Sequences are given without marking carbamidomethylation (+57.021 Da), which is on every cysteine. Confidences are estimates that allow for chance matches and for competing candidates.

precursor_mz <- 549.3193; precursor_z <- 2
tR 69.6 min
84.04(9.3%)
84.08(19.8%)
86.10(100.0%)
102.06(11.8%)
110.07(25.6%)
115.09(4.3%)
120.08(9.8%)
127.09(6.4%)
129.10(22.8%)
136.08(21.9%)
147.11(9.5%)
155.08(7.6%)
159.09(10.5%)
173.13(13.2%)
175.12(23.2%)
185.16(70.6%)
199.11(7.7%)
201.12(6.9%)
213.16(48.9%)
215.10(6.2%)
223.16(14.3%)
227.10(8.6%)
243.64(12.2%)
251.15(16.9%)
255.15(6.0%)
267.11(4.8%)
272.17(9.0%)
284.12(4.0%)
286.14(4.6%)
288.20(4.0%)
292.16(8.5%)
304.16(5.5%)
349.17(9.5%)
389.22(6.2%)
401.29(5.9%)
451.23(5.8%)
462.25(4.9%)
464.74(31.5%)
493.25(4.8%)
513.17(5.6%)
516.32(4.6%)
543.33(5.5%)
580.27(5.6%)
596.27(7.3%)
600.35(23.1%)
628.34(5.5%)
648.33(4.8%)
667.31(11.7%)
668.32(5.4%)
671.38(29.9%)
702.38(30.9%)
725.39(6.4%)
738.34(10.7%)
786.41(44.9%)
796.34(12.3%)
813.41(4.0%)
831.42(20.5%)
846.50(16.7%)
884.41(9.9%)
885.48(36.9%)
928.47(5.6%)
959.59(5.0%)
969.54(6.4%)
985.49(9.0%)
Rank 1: VLVDAGSALPR, probability 0.99
Formula: C48H84N14O15
Precursor error: -0.0 ppm
Cleavages seen: 7 of 10
From protein: Constitutive coactivator of PPAR-gamma-like protein 2 (Fam120c, Q8C3F2)
Organism: Mus musculus
Observed mass: 1096.624 Da
Order not fixed by the main ion series: V1-L2, S7-L9
Fragment matches: 175.12 y(1); 272.17 y(2); 543.33 y(5); 600.35 y(6); 671.38 y(7); 786.41 y(8); 885.48 y(9); 213.16 b(2); 255.15 y(2)-NH3; 292.16 y(6)-NH3^2+; 185.16 a(2); 215.10 int VD; 286.14 int VDA; 86.10 imm. L/I
Likely also present: HEAIETDIAAYEER [z=3] - 267.11 b(2); 304.16 y(2); 451.23 b(4); 580.27 b(5); 596.27 y(4); 667.31 y(5); 738.34 y(6); 796.34 b(7)

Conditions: Species of origin: Mus musculus. Recorded for this sample: material: whole brain; genotype: wild type (Grb2 fl/fl control). Proteolytic enzyme: trypsin. For these measurements the instrument was Q Exactive Plus and fragmentation was done by HCD.